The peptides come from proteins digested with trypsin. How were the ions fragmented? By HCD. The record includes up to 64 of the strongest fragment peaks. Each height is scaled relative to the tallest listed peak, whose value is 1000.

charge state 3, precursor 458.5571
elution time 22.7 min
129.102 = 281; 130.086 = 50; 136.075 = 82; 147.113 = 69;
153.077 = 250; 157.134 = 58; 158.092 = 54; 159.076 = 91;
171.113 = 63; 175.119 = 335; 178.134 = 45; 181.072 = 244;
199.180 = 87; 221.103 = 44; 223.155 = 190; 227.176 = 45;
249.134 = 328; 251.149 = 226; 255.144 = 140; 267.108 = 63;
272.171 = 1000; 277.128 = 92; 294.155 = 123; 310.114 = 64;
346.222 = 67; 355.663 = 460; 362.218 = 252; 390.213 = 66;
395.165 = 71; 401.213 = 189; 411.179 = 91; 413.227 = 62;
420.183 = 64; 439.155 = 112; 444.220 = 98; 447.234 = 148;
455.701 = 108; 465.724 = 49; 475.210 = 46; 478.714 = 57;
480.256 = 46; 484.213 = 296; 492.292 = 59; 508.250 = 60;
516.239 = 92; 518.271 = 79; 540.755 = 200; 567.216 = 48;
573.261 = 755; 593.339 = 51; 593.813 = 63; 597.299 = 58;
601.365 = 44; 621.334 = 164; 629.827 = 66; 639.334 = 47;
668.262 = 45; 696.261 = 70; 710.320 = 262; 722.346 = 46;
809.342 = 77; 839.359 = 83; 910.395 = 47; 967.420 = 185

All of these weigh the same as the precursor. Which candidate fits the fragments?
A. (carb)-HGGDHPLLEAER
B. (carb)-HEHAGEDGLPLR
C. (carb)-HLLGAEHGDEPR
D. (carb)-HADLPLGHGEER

It is C, (carb)-HLLGAEHGDEPR.

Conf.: very high
Labelled peaks: {"272.171": "y_2", "573.261": "y_5", "355.663": "y_6++", "175.119": "y_1", "484.213": "y_9++", "710.320": "y_6", "153.077": "a_1", "181.072": "b_1", "540.755": "y_10++", "401.213": "y_3", "967.420": "y_9", "255.144": "y_2-NH3", "294.155": "b_2", "439.155": "internal EHGD", "455.701": "y_8++", "516.239": "y_4", "411.179": "y_7-H2O++", "199.180": "internal LL-CO", "839.359": "y_7", "395.165": "internal GAEH", "420.183": "y_7++", "310.114": "internal HGD", "267.108": "internal EH", "171.113": "internal LG", "597.299": "y_11++", "158.092": "y_1-NH3", "910.395": "y_8", "475.210": "y_9-H2O++", "227.176": "internal LL"}